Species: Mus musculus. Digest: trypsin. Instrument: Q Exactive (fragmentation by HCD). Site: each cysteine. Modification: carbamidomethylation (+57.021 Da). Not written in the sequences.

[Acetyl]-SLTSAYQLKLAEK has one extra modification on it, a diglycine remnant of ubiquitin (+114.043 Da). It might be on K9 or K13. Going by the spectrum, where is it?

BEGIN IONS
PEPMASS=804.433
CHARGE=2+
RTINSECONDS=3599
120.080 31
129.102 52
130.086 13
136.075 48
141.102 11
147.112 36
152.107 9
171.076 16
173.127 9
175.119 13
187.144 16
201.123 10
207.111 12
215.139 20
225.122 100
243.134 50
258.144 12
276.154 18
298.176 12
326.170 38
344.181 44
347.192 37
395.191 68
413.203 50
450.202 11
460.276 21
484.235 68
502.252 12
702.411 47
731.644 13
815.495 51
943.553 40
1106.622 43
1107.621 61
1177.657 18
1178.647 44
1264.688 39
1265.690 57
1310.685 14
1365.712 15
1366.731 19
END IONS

The answer is K9, corresponding to [Acetyl]-SLTSAYQLK[GG]LAEK. With the modification on K9 there is a fit to y1 at 147.112, y3 at 347.192 and y4 at 460.276; with it on K13 there is not.

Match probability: 0.99
Assignments: 129.102 y1-H2O, 130.086 y1-NH3, 136.075 immonium Y, 147.112 y1, 215.139 a2, 225.122 b2-H2O, 243.134 b2, 258.144 y2-H2O, 276.154 y2, 326.170 b3-H2O, 344.181 b3, 347.192 y3, 413.203 b4-H2O, 460.276 y4, 484.235 b5-H2O, 502.252 b5, 702.411 y5, 815.495 y6, 943.553 y7, 1106.622 y8, 1177.657 y9, 1264.688 y10, 1265.690 y10 isotope